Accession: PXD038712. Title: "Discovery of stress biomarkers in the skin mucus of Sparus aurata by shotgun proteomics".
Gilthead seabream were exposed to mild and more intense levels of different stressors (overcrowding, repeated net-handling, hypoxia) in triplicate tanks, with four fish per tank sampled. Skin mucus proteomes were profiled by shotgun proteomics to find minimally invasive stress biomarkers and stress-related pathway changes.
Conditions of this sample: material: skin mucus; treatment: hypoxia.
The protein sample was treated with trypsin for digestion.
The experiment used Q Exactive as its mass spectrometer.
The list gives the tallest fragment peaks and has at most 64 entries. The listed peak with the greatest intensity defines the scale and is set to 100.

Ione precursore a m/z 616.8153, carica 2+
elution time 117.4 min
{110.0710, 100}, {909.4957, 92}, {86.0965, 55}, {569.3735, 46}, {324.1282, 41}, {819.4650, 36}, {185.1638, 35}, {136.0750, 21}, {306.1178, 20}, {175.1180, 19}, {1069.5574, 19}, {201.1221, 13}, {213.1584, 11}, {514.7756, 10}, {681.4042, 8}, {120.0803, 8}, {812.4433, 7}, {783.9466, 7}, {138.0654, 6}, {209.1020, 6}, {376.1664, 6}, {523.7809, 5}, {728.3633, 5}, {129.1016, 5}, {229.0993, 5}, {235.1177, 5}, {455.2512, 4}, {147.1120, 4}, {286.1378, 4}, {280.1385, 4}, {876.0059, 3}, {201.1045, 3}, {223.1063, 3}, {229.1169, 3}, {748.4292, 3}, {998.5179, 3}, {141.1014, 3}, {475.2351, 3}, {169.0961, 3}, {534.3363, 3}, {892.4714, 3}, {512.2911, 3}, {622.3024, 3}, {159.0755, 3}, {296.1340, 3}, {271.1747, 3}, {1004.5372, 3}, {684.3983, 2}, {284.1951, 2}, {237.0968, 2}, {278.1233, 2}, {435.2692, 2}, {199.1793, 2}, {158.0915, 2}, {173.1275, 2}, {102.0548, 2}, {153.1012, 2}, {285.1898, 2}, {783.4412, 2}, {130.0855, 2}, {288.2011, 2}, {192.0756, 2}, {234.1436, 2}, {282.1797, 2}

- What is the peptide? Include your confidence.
  DAHPMFVFLR (high, 99%)

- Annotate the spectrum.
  {"immonium L/I": 86.0965, "immonium H": 110.0710, "immonium F": 120.0803, "y1-NH3": 158.0915, "a2": 159.0755, "y1": 175.1180, "int(PM-CO)": 201.1045, "int(AH)": 209.1020, "int(PM)": 229.0993, "int(HP)": 235.1177, "y2-NH3": 271.1747, "y2": 288.2011, "a3": 296.1340, "b3-H2O": 306.1178, "b3": 324.1282, "int(PMF)": 376.1664, "y3": 435.2692, "y7^2+": 455.2512, "int(PMFV)": 475.2351, "y8^2+": 523.7809, "y4": 534.3363, "int(PMFVF)": 622.3024, "y5": 681.4042, "y6": 812.4433, "y7-NH3": 892.4714, "y7": 909.4957}

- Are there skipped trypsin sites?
  It has none.

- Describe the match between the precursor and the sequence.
  The calculated m/z comes out at 616.8159, for an error of -0.9 ppm.

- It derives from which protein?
  Glutathione peroxidase 1-like (GPX1, A0ACD6B6X8), residues 108 to 117; it is shared, with other genes numbering 1.